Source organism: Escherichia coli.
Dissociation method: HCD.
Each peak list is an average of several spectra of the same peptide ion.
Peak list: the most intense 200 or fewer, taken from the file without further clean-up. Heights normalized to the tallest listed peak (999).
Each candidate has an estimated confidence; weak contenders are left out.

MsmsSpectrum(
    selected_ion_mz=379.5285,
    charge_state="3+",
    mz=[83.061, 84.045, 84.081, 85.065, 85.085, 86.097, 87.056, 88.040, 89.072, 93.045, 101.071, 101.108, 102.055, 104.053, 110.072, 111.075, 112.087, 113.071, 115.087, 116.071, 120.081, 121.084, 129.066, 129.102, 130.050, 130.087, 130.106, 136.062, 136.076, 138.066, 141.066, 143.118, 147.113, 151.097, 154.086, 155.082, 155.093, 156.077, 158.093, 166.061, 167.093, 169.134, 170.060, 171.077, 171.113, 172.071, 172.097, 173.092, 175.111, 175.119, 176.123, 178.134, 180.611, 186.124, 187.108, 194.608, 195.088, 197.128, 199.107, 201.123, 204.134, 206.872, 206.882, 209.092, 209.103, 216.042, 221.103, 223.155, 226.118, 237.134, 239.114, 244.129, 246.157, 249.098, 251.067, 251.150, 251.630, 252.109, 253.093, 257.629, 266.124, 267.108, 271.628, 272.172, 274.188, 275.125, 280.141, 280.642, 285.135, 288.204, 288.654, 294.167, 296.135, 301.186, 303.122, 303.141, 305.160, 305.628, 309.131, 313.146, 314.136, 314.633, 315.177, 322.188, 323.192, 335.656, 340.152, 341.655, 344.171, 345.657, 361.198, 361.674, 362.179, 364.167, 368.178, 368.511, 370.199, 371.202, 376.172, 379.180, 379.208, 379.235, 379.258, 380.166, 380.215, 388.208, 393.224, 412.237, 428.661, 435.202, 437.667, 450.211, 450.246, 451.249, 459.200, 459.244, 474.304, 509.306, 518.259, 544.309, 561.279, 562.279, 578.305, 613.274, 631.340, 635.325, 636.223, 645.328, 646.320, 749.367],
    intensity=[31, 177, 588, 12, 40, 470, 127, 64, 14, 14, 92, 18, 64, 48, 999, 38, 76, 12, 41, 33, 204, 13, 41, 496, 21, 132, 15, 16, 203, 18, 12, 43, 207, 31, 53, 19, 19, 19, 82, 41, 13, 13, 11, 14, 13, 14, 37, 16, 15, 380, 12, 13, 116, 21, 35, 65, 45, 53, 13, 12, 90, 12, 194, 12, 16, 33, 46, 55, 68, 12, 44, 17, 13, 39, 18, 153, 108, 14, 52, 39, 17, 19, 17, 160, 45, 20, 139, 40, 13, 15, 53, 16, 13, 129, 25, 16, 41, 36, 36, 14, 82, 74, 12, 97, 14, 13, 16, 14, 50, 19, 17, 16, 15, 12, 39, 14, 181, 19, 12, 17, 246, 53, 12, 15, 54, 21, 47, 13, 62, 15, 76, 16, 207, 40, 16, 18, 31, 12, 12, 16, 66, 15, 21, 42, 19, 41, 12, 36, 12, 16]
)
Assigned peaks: imm(H) = 110.072 | imm(L/I) = 86.097 | y1 = 175.119 | y4 = 450.246 | imm(F) = 120.081 | b3-H2O = 370.199 | imm(Q-NH3) = 84.045 | b2 = 251.150 | b5++ = 280.141 | imm(N) = 87.056 | b4++ = 251.630 | y2 = 322.188 | imm(Q) = 101.071 | y1-NH3 = 158.093 | imm(R-NH3) = 112.087 | y5-NH3 = 561.279 | b3++ = 194.608 | a2 = 223.155 | b6++ = 344.171 | y3 = 393.224 | y6 = 635.325 | y2-NH3 = 305.160 | int. GA = 129.066 | y4 iso1 = 451.249 | b5++ iso1 = 280.642 | imm(H) iso1 = 111.075 | int. HNG = 309.131 | y5 = 578.305 | b3 = 388.208 | b3-H2O iso1 = 371.202 | b5-NH3++ = 271.628 | y7 = 749.367 | y8-NH3++ = 435.202 | y5-NH3 iso1 = 562.279 | y2 iso1 = 323.192 | int. HN = 252.109 | int. NG = 172.071 | imm(F) iso1 = 121.084 | b6-NH3++ = 335.656 | b7-NH3++ = 364.167 | y1 iso1 = 176.123
Candidates:
1. HIHNGQGAFR 99%
Cleavages seen: 8 of 9; From protein: 2-oxoglutarate dehydrogenase E1 component (sucA, P0AFG3); Species: Escherichia coli; Order not fixed by the main ion series: H1-I2